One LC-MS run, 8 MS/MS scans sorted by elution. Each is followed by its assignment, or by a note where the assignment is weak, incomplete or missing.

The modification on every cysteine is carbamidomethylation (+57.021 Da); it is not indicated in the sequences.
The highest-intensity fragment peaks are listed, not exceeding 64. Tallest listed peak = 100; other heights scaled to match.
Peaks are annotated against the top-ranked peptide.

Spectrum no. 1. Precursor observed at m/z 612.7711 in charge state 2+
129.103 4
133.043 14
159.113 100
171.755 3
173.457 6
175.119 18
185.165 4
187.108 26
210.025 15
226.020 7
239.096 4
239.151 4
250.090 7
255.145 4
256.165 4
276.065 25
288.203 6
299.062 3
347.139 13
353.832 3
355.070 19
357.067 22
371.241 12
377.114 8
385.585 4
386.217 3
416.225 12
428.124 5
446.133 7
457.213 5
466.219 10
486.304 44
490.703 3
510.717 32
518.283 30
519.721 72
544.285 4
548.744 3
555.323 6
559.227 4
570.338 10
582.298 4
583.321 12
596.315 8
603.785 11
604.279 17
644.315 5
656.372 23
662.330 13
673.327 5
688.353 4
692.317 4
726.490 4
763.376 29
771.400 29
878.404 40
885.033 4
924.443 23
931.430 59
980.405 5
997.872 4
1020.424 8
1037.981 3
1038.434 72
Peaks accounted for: none made
ID: none found

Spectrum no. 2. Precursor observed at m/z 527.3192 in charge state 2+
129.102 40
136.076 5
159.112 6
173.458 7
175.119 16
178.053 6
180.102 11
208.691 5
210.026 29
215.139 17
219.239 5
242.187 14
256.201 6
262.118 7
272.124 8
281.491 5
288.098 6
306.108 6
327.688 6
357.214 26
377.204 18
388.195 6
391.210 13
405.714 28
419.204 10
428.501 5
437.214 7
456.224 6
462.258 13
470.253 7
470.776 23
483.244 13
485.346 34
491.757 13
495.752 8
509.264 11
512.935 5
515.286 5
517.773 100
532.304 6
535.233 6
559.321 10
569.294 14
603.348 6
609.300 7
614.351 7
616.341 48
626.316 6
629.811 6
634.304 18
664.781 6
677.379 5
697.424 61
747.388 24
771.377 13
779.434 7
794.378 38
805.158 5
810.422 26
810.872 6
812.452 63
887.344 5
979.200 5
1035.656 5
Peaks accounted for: y4 (485.346), y6 +PD (697.424), y7 +D (812.452), y8++ +K (470.776), b2 +IK (242.187), b3 +D (357.214), b5 +PD (569.294), b7 +PL (779.434), y1-H2O (129.102)
ID: IKDPDPLKK, 85%
Chemical formula: C48H84N12O14 | Calculated mass: 1052.6230 Da | Mass error: +0.8 ppm | Matched intensity: 29%
Probable second peptide in the scan: EIGHGALAER (2+), giving y1 (175.119), b4 (437.214), y5 (559.321), y6 (616.341), y8 (810.422)

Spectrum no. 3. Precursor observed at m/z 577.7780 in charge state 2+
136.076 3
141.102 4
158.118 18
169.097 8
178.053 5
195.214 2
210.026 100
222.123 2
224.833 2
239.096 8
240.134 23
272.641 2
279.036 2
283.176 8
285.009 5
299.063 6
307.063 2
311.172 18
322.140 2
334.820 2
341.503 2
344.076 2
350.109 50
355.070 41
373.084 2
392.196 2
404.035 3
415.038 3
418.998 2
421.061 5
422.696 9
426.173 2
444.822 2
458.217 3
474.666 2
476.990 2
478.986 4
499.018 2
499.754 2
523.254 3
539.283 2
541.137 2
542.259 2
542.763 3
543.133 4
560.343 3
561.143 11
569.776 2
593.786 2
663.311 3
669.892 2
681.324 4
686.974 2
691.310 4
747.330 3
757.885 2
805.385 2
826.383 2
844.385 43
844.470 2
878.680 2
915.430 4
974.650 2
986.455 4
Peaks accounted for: none made
ID: no confident match

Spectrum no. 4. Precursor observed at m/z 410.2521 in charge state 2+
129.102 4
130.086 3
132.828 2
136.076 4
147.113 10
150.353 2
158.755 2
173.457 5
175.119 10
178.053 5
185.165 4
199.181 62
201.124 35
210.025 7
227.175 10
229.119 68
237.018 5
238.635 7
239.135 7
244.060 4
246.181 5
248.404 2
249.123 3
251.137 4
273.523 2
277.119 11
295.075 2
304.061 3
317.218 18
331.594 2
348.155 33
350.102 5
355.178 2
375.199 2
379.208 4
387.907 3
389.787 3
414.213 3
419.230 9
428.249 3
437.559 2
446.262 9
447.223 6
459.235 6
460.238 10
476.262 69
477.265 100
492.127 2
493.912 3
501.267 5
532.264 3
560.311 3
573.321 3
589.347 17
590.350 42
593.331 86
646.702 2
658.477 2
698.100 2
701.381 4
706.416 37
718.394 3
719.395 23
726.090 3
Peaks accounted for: y1 +K (147.113), y2 +V (246.181), y3 +A (317.218), y4 +E (446.262), y5 +F (593.331), y6 +L (706.416), b2 +LL (227.175), y1-H2O (129.102), y1-NH3 (130.086), y4-H2O (428.249), a2 (199.181), internal FEA (348.155), internal FEAV (447.223)
ID: LLFEAVK, 98%
Chemical formula: C40H66N8O10 | Calculated mass: 818.4902 Da | Mass error: -0.7 ppm | Matched intensity: 35%
Probable second peptide in the scan: VEIPGFR (2+), giving y1 (175.119), b2 (229.119), y3 (379.208), y4 (476.262), y5 (589.347), y6 (718.394)

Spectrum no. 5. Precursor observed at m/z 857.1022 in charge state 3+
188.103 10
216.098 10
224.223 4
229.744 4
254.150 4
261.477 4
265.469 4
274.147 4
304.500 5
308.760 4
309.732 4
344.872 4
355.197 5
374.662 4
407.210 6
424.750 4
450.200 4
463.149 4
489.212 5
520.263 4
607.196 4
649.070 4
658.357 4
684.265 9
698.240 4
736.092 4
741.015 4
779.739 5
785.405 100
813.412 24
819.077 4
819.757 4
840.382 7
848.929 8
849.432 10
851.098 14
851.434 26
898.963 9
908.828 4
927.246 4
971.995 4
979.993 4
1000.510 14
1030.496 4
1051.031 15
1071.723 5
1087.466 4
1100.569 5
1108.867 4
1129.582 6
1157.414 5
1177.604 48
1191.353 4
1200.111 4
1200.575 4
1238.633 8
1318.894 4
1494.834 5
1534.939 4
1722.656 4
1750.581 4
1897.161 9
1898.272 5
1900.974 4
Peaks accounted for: y7 (813.412), y7++ (407.210), y11 (1238.633), y16++ (848.929), y18++ +FV (971.995), y19++ +G (1000.510), y20++ +T (1051.031), y21++ +V (1100.569), y23++ +PG (1177.604), y23+++ (785.405), b2 +NT (216.098), a2 (188.103), prec-H2O+++ (851.098), prec-NH3+++ (851.434), internal PGV (254.150), internal TPGV (355.197), y16++ M+1 (849.432)
ID: NTPGVTGFVGSEGKPTNLPPEEVSR, 90%
Chemical formula: C111H177N31O39 | Calculated mass: 2568.2820 Da | Mass error: +1.1 ppm | Matched intensity: 59%

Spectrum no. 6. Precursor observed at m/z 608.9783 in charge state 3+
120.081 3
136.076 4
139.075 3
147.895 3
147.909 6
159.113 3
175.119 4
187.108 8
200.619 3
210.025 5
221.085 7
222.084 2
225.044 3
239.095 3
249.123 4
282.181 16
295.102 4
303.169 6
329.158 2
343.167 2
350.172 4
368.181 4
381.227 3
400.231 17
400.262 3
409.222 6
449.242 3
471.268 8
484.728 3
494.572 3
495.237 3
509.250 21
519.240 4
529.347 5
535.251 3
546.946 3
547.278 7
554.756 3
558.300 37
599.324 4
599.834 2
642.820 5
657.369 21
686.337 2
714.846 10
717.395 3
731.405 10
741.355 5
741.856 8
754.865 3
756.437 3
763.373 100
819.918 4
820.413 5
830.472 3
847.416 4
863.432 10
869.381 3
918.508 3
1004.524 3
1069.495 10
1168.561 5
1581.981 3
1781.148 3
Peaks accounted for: none made
ID: no reliable match

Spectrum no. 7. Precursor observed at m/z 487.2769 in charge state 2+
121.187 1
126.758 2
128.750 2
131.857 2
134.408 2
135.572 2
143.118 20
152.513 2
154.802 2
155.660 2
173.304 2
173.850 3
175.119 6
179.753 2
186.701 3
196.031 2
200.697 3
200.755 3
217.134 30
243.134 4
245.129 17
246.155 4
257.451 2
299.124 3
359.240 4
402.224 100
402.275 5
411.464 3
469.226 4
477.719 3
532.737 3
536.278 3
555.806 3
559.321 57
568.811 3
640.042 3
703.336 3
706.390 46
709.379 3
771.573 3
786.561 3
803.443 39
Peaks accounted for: y1 +R (175.119), y2 +A (246.155), y3 +L (359.240), y5 +AE (559.321), y6 +F (706.390), y7 +P (803.443), y7++ (402.224), a2 (143.118), internal PF-CO (217.134), internal EL (243.134), internal PF (245.129)
ID: GLPFAELAR, 95%
Chemical formula: C45H72N12O12 | Calculated mass: 972.5393 Da | Mass error: -0.0 ppm | Matched intensity: 80%

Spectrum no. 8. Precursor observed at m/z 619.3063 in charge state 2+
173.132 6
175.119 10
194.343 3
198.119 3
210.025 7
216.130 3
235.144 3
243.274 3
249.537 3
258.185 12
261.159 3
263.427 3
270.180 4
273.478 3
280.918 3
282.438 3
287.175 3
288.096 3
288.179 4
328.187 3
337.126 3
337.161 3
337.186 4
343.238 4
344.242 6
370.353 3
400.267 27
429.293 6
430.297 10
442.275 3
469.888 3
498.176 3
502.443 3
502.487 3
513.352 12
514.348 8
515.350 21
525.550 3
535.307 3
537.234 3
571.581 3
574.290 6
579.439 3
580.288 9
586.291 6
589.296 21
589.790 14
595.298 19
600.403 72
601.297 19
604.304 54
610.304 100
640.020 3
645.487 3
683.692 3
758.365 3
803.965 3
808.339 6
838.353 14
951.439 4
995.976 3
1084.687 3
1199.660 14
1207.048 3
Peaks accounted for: none made
ID: no peptide assigned

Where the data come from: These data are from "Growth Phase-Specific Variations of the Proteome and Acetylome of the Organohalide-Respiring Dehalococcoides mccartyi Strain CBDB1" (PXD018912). Biological source: Dehalococcoides mccartyi CBDB1. Urea lysis with freeze/thaw and sonication, DTT/IAA, trypsin digestion, C18 desalting; acetyl-lysine peptides enriched with PTMScan antibody beads; nanoLC C18 100 min gradient, Orbitrap Fusion or Q Exactive HF, HCD data-dependent acquisition. The sample: strain: CBDB1; material: cells; medium: carbonate-buffered synthetic medium with acetate, hydrogen and 1,2,3-trichlorobenzene. Cleaved with trypsin.